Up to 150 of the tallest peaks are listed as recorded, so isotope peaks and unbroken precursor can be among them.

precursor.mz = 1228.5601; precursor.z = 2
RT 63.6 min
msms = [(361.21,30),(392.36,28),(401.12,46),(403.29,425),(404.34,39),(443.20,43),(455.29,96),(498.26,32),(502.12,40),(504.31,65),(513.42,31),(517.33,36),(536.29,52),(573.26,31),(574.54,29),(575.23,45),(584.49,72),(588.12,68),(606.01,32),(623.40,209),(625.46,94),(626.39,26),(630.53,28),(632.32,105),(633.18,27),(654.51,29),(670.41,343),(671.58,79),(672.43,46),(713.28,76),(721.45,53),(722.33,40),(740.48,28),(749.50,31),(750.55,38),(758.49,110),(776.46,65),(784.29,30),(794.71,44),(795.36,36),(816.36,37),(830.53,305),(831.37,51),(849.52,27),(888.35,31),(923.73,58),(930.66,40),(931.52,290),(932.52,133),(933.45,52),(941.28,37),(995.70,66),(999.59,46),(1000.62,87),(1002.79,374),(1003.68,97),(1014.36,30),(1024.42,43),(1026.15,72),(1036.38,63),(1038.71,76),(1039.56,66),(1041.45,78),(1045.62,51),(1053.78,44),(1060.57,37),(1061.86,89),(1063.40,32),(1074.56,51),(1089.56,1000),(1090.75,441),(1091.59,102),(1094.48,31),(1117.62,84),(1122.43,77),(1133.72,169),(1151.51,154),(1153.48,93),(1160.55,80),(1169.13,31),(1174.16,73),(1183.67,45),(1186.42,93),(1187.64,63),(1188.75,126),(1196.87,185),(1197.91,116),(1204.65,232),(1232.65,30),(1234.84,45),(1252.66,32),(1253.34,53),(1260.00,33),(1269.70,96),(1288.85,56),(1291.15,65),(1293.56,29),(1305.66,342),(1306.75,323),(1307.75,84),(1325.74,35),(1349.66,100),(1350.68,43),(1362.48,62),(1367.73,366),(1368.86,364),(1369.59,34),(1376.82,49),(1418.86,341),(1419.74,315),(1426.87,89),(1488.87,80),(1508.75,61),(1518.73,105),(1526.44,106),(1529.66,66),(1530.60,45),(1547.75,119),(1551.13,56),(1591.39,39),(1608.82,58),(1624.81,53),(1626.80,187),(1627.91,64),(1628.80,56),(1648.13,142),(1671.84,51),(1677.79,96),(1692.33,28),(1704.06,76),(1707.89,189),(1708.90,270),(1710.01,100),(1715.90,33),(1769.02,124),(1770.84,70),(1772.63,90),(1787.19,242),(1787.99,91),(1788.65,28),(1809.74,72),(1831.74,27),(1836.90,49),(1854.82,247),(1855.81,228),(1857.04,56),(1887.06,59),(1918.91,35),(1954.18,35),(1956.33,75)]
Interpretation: VKDC[Carbamidomethyl]VFC[Carbamidomethyl]ELTDSATC[Carbamidomethyl]PGIPMR
Match probability: 99%
PTMs: carbamidomethylation on C4, carbamidomethylation on C7 and carbamidomethylation on C15
Chemical formula: C102H166N28O34S4
Calculated mass: 2455.1004 Da
Bonds covered: 11 of 20
From protein: Sperm acrosome associated 4 (SPACA4, D5K890)
Position in protein: 20-40
Neutral mass: 2455.106 Da
Fragment matches: y3 403.29 | y3 isotope 404.34 | y6 670.41 | y6 isotope 671.58 | a6 721.45 | b6 749.50 | y7 830.53 | y7 isotope 831.37 | y8 931.52 | y8 isotope 932.52 | y10 1089.56 | y10 isotope 1090.75 | b9-H2O 1133.72 | b9 1151.51 | y11 1204.65 | b10 1252.66 | y12 1305.66 | y12 isotope 1306.75 | b11-H2O 1349.66 | b11 1367.73 | b11 isotope 1368.86 | y13 1418.86 | y13 isotope 1419.74 | b13-NH3 1508.75 | y14 1547.75 | b14-H2O 1608.82 | b14 1626.80 | b14 isotope 1627.91 | y15 1707.89 | y16-H2O 1836.90 | y16 1854.82 | y16 isotope 1855.81

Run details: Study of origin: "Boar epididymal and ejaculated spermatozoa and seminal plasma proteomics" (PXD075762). Sample species: Sus scrofa domesticus. The peptides come from proteins digested with trypsin. Instrument: LTQ Orbitrap Velos; fragmentation: CID. MS2 resolution: low (0.5 m/z tolerance).